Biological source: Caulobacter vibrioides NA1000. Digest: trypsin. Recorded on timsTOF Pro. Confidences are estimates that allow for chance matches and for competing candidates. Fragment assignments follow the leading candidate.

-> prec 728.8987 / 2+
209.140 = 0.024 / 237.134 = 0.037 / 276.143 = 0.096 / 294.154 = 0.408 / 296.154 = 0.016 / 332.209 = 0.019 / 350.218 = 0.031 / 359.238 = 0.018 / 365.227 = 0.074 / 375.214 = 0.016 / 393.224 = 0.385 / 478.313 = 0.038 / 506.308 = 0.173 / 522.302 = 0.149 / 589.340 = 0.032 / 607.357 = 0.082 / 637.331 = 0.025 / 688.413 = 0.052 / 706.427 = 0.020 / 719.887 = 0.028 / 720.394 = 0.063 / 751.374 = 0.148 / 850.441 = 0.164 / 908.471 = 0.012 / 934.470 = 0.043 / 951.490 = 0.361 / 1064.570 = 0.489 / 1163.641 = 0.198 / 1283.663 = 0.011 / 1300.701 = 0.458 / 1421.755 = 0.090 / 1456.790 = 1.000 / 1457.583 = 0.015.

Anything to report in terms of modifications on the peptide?
No, none.

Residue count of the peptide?
It contains 13 residues.

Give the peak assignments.
359.238: y3, 522.302: y4, 637.331: y5, 751.374: y6, 850.441: y7, 951.490: y8, 1064.570: y9, 1163.641: y10, 1300.701: y11, 294.154: b3, 393.224: b4, 506.308: b5, 607.357: b6, 706.427: b7, 934.470: y8-NH3, 1283.663: y11-NH3, 276.143: b3-H2O, 375.214: b4-H2O, 589.340: b6-H2O, 688.413: b7-H2O, 365.227: a4, 478.313: a5, 719.887: p-H2O^2, 1456.790: p, 209.140: internal VH-CO, 237.134: internal VH, 350.218: internal HVI

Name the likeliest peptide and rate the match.
GVHVITVNDYLAR, very high

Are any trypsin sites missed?
There are none.